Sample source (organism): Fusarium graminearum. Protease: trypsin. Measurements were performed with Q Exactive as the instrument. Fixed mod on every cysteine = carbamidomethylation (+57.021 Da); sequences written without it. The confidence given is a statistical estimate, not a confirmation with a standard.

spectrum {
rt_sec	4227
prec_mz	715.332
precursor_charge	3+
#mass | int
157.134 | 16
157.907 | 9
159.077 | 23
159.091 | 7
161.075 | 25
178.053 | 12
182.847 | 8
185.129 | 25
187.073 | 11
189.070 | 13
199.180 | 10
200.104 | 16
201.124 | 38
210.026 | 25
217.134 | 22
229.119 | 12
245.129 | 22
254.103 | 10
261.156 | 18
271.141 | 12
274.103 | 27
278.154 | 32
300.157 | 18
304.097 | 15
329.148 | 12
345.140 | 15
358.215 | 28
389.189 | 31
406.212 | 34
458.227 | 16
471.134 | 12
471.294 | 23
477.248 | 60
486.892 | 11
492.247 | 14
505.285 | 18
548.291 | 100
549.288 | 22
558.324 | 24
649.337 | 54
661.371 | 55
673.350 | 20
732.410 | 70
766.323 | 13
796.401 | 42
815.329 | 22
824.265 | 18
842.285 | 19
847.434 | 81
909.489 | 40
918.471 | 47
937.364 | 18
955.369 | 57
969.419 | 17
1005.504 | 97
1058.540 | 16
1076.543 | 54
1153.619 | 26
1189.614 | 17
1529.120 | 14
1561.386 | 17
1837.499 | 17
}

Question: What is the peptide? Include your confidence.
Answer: GMDCSFSGILASADALAAQMK [99%]

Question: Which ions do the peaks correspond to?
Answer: 278.154 -> y(2); 406.212 -> y(3); 477.248 -> y(4); 548.291 -> y(5); 661.371 -> y(6); 732.410 -> y(7); 847.434 -> y(8); 918.471 -> y(9); 1005.504 -> y(10); 1076.543 -> y(11); 1189.614 -> y(12); 189.070 -> b(2); 304.097 -> b(3); 842.285 -> b(8); 955.369 -> b(9); 389.189 -> y(3)-NH3; 1058.540 -> y(11)-H2O; 824.265 -> b(8)-H2O; 937.364 -> b(9)-H2O; 161.075 -> a(2); 157.134 -> internal LA-CO; 159.077 -> internal AS; 185.129 -> internal LA; 187.073 -> internal AD; 200.104 -> internal AQ; 271.141 -> internal AAQ; 274.103 -> internal SAD; 300.157 -> internal DAL; 345.140 -> internal ASAD

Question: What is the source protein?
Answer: tRNA N6-adenosine threonylcarbamoyltransferase (KAE1, Q4I5V2, Gibberella zeae), residues 210 to 230.

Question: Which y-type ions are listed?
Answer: y2, y3, y4, y5, y6, y7, y8, y9, y10, y11 and y12.

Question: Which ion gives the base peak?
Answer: You are looking at y(5) at m/z 548.291, which corresponds to the last 5 residues (AAQMK), charge 1+.

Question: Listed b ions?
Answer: b2, b3, b8 and b9.